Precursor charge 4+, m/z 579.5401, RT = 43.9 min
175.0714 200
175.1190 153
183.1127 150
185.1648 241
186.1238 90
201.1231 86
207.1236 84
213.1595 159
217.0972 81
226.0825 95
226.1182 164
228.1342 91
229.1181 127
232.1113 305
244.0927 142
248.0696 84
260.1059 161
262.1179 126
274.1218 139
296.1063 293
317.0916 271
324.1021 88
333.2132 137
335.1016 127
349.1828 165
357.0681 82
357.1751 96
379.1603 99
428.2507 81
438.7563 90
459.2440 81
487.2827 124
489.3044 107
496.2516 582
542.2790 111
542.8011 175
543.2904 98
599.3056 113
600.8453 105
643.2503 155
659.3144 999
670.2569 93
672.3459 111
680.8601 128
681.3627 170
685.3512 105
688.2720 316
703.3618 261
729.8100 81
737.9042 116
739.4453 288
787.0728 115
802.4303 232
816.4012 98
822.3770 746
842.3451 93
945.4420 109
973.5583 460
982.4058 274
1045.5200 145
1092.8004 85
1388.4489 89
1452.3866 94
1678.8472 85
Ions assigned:
- y3, 333.2132
- y5, 489.3044
- y7, 739.4453
- y8(2+), 438.7563
- y9, 973.5583
- y9(2+), 487.2827
- y11(2+), 600.8453
- y12(2+), 680.8601
- y15(3+), 543.2904
- b6, 688.2720
- b8, 842.3451
- y10-NH3(2+), 542.8011
- y12-NH3(2+), 672.3459
- b6-H2O, 670.2569
- y12(2+)+i, 681.3627
Putative peptide: SPQC(cam)TNPGLC(cam)VQPHHIGVSVK (prob. 90%)
Formula: C98H159N31O30S2
Theoretical neutral mass: 2314.1311 Da
Intensity explained: 22%
Protein match: Nuclear factor 1 (LOC127354152, A0A8C4EBQ5)
Location: 153-173
Organism: Dicentrarchus labrax
Measured neutral mass: 2314.131 Da
Stretches of unproven order: S1-N6, P7-G8, V11-Q12, H15-I16, G17-V18, S19-K21

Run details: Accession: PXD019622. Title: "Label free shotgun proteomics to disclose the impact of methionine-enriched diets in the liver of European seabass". The biological source of the sample is Dicentrarchus labrax. Sample details: material: liver; time: 85 days of feeding. Proteolytic enzyme: trypsin. Measured on Q Exactive.